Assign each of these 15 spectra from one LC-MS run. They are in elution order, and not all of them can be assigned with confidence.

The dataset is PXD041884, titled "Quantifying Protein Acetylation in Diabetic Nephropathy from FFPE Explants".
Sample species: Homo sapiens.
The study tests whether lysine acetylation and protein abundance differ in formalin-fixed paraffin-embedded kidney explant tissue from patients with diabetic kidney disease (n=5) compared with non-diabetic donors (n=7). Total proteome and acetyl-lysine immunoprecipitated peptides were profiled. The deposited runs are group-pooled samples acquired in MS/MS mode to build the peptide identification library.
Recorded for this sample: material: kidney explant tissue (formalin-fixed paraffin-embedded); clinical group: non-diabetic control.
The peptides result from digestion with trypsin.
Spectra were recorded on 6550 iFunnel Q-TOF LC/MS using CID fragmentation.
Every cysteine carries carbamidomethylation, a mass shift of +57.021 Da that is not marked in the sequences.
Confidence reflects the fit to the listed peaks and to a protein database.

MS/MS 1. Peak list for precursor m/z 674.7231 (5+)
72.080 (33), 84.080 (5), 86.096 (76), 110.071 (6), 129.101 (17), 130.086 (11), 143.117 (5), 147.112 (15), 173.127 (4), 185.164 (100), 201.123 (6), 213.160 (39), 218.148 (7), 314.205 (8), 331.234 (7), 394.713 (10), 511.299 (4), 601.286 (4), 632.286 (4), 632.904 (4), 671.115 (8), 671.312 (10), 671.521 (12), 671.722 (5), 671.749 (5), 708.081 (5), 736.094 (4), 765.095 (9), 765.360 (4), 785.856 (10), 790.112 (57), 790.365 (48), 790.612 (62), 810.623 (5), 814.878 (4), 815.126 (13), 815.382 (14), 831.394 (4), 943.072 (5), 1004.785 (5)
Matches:
  LVTDLTK[Methyl]VHTECCHGDLLECADDRADLAK (very weak, 25%)
  LVTD[Methyl]LTKVHTECCHGDLLECADDRADLAK (very weak, 5%)
  other (moderate, 70%)
Fragment assignments (best match):
72.080	Imm-V
84.080	Imm-K-17
86.096	Imm-L/I
110.071	Imm-H
129.101	y1-18
130.086	y1-17
147.112	y1
185.164	a2
201.123	y2-17
213.160	b2
218.148	y2
314.205	b3
331.234	y3
394.713	y7^2
511.299	b9^2
632.286	y11^2
671.115	prec-18^5
671.312	prec-17^5
831.394	y15^2

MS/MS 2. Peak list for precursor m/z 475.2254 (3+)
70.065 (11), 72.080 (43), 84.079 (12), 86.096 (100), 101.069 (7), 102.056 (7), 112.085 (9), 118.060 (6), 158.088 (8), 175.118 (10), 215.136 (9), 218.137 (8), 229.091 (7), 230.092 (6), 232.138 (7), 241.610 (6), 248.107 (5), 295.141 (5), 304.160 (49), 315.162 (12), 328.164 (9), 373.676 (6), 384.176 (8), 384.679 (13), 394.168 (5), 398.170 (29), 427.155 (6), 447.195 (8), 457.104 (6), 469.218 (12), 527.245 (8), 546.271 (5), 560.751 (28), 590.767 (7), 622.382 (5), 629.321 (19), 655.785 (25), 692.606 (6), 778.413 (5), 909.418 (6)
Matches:
  IMNVIGEPIDER + a potassium ion in place of a proton (+37.956 Da) (site open) (weak, 40%)
  other (weak, 60%)
Fragment assignments:
70.065	Imm-P
72.080	Imm-V
86.096	Imm-L/I
175.118	y1
304.160	y2
315.162	y5^2
469.218	prec-18^3
629.321	y5
655.785	y11^2

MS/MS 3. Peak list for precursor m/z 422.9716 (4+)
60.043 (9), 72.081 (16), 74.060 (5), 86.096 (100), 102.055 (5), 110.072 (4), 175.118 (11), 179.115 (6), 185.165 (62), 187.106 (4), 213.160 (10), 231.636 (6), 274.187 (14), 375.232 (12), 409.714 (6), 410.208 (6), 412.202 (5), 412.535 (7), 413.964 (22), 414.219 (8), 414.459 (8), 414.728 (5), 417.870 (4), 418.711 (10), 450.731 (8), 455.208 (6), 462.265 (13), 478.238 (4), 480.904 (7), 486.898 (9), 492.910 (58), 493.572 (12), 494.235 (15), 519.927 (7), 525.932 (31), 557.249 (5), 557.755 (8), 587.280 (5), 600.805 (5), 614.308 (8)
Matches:
  LVLEVAQHLGESTVR, carrying a calcium ion in place of two protons (+37.947 Da) at an undetermined site (strong, 90%)
Fragment assignments:
60.043	Imm-S
72.081	Imm-V
74.060	Imm-T
86.096	Imm-L/I
102.055	Imm-E
110.072	Imm-H
175.118	y1
179.115	y3-18^2
185.165	a2
213.160	b2
231.636	y4^2
274.187	y2
375.232	y3
418.711	prec-17^4
455.208	y12^3
462.265	y4
492.910	y13^3
525.932	y14^3
614.308	b11^2

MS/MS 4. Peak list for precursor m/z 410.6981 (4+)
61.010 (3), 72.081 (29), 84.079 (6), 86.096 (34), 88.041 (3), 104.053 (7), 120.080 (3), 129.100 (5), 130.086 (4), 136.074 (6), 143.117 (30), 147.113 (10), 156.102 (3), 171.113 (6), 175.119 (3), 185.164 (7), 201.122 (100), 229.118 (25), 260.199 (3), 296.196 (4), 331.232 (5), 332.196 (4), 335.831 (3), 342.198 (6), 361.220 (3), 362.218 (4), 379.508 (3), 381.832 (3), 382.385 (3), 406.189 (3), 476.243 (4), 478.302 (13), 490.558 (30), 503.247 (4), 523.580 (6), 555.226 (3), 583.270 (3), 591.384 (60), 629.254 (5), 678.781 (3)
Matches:
  AVLVDLEPGTMDSVR + a calcium ion in place of two protons (+37.947 Da) (site open) (very weak, 35%)
  other (moderate, 65%)
Fragment assignments:
72.081	Imm-V
86.096	Imm-L/I
104.053	Imm-M
143.117	a2
171.113	b2
175.119	y1
361.220	y3
406.189	prec-18^4
476.243	y4
629.254	y11^2
678.781	y12^2

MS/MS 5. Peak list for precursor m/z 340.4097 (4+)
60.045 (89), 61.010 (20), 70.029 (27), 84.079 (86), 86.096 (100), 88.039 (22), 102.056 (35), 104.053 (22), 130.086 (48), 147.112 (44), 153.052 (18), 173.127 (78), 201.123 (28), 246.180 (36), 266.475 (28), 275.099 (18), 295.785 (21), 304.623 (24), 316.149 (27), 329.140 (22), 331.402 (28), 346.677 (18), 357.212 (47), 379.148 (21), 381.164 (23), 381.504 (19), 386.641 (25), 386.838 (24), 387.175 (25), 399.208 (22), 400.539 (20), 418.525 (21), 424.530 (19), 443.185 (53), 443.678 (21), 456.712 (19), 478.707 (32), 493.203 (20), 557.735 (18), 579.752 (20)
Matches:
  SLDMDSIIAEVK and a calcium ion in place of two protons (+37.947 Da), position not fixed by the fragments (weak, 40%)
  other (weak, 60%)
Fragment assignments:
60.045	a1
86.096	Imm-L/I
88.039	Imm-D
102.056	Imm-E
104.053	Imm-M
130.086	y1-17
147.112	y1
173.127	a2
201.123	b2
246.180	y2
316.149	b3
357.212	y3-18
579.752	y10^2

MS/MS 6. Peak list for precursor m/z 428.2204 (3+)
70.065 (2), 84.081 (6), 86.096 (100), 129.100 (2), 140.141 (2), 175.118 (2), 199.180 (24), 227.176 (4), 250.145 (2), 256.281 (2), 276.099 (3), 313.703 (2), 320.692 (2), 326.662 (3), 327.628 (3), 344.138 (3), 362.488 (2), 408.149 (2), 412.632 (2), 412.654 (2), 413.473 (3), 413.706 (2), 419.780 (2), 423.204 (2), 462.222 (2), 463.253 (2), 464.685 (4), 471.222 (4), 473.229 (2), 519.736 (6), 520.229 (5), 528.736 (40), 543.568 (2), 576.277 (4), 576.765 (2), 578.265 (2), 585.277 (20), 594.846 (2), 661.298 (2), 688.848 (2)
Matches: not identified

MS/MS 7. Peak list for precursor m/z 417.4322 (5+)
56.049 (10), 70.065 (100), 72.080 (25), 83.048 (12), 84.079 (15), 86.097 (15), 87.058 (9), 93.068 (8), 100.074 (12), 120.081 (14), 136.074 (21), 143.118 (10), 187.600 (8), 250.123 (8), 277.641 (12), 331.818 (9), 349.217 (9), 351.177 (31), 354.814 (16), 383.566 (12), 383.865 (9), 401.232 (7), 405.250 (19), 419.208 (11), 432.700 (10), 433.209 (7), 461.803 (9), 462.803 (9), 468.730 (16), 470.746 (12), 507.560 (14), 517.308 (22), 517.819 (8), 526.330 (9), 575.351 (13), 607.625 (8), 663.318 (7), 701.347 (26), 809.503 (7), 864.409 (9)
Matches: none found

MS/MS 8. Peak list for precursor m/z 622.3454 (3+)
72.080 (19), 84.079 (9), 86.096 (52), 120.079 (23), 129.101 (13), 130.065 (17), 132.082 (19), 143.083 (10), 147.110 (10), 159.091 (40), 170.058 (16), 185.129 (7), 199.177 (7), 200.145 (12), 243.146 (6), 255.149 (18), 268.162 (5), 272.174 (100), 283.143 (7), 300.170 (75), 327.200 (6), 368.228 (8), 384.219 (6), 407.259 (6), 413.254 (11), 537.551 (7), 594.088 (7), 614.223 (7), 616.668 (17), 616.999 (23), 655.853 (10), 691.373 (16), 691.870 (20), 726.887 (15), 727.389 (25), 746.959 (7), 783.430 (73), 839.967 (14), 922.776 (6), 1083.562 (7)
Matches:
  WLLAAAGVEFEEK[Methyl]FIK (weak, 50%)
  WLLAAAGVEFE[Methyl]EKFIK (very weak, 10%)
  WLLAAAGVE[Methyl]FEEKFIK (very weak, 10%)
  WLLAAAGVEFEE[Methyl]KFIK (very weak, 10%)
Fragment assignments (best match):
72.080	Imm-V
86.096	Imm-L/I
120.079	Imm-F
129.101	y1-18
147.110	y1
159.091	Imm-W
185.129	int LA
272.174	a2
300.170	b2
327.200	int LAAA
407.259	y3
413.254	b3
616.668	prec-17^3
616.999	prec-17^3+i
655.853	y11^2
691.373	y12^2
691.870	y12^2+i
726.887	y13^2
727.389	y13^2+i
783.430	y14^2
839.967	y15^2
1083.562	y8

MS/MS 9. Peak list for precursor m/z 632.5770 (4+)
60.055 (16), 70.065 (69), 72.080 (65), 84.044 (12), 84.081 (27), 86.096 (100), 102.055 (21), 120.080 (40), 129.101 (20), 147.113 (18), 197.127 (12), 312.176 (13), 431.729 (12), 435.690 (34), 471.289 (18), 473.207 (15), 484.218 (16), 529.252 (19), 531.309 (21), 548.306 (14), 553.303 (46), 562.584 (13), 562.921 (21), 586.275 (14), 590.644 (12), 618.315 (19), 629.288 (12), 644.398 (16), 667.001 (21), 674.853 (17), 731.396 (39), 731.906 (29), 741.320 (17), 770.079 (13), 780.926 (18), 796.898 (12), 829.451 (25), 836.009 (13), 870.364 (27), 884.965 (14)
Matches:
  AWRDPDEPVLLEEPVVLALAEK, carrying a potassium ion in place of a proton (+37.956 Da) at an undetermined site (weak, 40%)
  other (weak, 60%)
Fragment assignments:
70.065	Imm-P
72.080	Imm-V
84.044	Imm-E-18
84.081	Imm-K-17
86.096	Imm-L/I
102.055	Imm-E
129.101	y1-18
147.113	y1
197.127	int PV
435.690	b7^2
484.218	b8^2
529.252	b4
531.309	y5
618.315	y11^2
644.398	y6
674.853	y12^2
731.396	y13^2
741.320	b6
780.926	y14^2
829.451	y15^2
870.364	b7
884.965	y16-18^2

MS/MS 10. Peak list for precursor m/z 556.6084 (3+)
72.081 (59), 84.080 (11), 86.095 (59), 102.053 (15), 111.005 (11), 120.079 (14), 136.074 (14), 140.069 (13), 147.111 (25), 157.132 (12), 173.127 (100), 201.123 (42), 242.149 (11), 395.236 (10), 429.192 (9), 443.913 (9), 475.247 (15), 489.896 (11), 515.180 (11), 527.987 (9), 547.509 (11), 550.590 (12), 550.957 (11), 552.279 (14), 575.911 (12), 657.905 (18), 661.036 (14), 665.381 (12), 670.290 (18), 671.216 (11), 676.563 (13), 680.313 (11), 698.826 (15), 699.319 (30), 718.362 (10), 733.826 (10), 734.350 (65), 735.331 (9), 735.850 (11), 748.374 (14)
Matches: no peptide assigned

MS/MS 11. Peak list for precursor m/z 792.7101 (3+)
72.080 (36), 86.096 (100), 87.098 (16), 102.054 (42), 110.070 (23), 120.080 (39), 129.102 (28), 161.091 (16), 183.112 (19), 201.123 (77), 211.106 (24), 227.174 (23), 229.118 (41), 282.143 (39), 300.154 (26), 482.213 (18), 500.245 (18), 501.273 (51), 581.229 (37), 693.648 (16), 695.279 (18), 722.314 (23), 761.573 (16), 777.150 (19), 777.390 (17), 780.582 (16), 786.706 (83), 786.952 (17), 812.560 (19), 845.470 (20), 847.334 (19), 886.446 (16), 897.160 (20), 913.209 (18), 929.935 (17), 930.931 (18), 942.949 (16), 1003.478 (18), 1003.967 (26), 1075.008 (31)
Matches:
  EVAAFAQFGSDLDAATQQLLSR with a calcium ion in place of two protons (+37.947 Da) (unlocalised) (very weak, 35%)
  other (moderate, 65%)
Fragment assignments:
72.080	Imm-V
86.096	Imm-L/I
87.098	Imm-L/I+i
102.054	a1
120.080	Imm-F
201.123	a2
211.106	b2-18
227.174	int LL
229.118	b2
282.143	b3-18
300.154	b3
500.245	b5-18
786.706	prec-18^3
845.470	y7
929.935	y17^2
1003.478	y18^2

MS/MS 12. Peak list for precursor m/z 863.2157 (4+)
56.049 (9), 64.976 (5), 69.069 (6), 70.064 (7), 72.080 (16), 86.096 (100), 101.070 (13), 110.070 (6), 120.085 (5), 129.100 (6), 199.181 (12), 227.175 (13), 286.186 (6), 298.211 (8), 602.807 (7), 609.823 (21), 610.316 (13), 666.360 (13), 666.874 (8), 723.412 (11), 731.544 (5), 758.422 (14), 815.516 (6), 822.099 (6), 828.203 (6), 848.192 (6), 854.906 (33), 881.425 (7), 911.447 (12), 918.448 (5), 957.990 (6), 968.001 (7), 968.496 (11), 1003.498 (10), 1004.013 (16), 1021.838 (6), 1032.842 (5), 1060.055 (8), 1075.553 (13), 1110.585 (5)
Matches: unidentified

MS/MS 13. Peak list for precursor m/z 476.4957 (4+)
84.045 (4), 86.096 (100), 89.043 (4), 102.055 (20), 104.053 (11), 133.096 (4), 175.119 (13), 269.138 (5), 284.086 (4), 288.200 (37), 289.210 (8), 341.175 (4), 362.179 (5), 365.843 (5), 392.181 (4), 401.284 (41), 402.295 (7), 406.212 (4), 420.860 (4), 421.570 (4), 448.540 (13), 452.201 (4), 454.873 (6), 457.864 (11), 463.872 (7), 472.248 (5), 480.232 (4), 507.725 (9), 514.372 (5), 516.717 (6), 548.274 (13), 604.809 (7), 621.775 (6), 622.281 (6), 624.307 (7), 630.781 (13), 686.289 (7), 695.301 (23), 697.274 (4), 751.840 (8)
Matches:
  EHLLMALADLDELLIR + a calcium ion in place of two protons (+37.947 Da) (site open) (strong, 90%)
Fragment assignments:
84.045	Imm-E-18
86.096	Imm-L/I
102.055	a1
104.053	Imm-M
175.119	y1
288.200	y2
362.179	b3-18
401.284	y3
472.248	prec-17^4
507.725	b9-18^2
514.372	y4
516.717	b9^2
548.274	y9^2
604.809	y10^2
621.775	b11-18^2
622.281	b11-18^2+i
624.307	b5
630.781	b11^2
686.289	b12-18^2
695.301	b12^2
751.840	b13^2

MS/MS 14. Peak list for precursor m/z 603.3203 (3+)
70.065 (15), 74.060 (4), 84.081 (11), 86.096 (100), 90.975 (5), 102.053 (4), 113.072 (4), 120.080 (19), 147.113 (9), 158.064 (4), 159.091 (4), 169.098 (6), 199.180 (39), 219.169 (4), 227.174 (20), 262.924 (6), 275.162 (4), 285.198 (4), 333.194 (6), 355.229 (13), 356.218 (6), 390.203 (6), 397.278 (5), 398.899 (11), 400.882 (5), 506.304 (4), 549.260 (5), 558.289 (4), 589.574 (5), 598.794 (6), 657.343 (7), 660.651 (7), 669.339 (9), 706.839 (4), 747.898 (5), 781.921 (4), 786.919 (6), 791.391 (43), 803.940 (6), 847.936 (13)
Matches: not identified

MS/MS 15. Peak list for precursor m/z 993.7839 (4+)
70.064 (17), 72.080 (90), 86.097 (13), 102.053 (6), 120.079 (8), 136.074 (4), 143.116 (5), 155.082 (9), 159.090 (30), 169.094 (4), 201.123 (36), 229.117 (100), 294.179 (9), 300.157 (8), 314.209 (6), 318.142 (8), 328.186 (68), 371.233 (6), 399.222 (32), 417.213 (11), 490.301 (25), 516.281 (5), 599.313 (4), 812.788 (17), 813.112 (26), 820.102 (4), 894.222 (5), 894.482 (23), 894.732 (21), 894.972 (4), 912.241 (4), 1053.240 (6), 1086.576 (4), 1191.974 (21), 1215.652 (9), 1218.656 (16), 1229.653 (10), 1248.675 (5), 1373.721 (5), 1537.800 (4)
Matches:
  VEVAPGYVVTVLTWPGTNPTLSSILLNSHTDVVPVFK + a sodium ion in place of a proton (+21.982 Da) (site open) (weak, 40%)
  other (weak, 60%)
Fragment assignments:
70.064	Imm-P
72.080	Imm-V
86.097	Imm-L/I
120.079	Imm-F
136.074	Imm-Y
155.082	int PG
159.090	Imm-W
201.123	a2
229.117	b2
294.179	y2
300.157	int EVA
314.209	int TVL
318.142	int PGY
328.186	b3
399.222	b4
417.213	int PGYV
490.301	y4
516.281	int PGYVV
820.102	y23^3
1053.240	y29^3
1191.974	y33^3
1215.652	y34^3
1229.653	y23^2
1248.675	y35^3